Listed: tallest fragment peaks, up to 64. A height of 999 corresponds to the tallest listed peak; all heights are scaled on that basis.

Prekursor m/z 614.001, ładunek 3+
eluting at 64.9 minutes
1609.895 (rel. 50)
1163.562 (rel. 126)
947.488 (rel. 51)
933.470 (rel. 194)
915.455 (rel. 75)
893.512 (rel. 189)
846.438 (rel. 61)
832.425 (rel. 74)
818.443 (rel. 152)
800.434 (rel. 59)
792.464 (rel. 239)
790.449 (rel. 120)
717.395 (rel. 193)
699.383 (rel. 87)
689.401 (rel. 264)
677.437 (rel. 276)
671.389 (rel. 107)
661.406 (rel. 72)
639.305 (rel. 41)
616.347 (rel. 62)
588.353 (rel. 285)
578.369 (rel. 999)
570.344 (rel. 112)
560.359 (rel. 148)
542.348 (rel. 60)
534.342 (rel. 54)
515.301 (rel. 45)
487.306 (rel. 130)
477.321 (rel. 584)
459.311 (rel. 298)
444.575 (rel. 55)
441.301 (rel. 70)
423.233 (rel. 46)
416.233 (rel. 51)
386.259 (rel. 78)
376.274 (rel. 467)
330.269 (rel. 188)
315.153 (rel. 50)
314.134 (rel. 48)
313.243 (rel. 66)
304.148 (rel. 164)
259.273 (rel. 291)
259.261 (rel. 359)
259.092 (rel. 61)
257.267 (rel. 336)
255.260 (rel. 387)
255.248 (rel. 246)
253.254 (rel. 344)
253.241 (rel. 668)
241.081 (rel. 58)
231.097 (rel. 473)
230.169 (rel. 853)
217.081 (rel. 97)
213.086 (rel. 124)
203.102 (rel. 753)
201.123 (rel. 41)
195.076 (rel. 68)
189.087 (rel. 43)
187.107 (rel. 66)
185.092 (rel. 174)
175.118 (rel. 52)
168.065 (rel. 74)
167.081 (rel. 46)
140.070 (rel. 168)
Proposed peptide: TETK(tmt)EETDVTTK(tmt) (almost certain)
Mods: a TMT 6/10/11-plex tag on K4 and a TMT 6/10/11-plex tag on K12
Formula: C72[13C]8H136N16[15N]2O30
Calculated mass: 1838.9879 Da
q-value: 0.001
Source protein: NACHT domain-containing protein (MGAL_10B076997, A0A8B6C7Y2)
Protein positions: 1177-1188
Taxon: Mytilus galloprovincialis
Measured neutral mass: 1838.981 Da
Marked peaks: 578.369 = y3; 230.169 = tag ion; 203.102 = a2; 477.321 = y2; 231.097 = b2; 376.274 = y1; 459.311 = y2-H2O; 588.353 = int ETK(tmt); 677.437 = y4; 689.401 = b4; 792.464 = y5; 717.395 = int ETK(tmt)E; 893.512 = y6; 304.148 = a3; 818.443 = b5; 560.359 = y3-H2O; 487.306 = int K(tmt)E; 1163.562 = b8; 213.086 = b2-H2O; 790.449 = a5; 570.344 = int ETK(tmt)-H2O; 671.389 = b4-H2O; 217.081 = int TD; 661.406 = a4; 616.347 = int K(tmt)EE; 259.092 = int EE; 800.434 = b5-H2O; 241.081 = int EE-H2O; 947.488 = b6; 1609.895 = y10; 314.134 = b3-H2O; 189.087 = int TD-CO; 201.123 = int VT

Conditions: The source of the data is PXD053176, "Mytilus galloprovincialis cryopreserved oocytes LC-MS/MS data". Sample from Mytilus galloprovincialis. Sample details: material: oocytes; multiplexed conditions: seawater control, DMSO 1.5 M, ethylene glycol 1.5 M, each cryoprotectant with flash freezing or monitored slow freezing; fraction: 1. The digest was prepared with trypsin. For these measurements the instrument was LTQ Orbitrap Elite.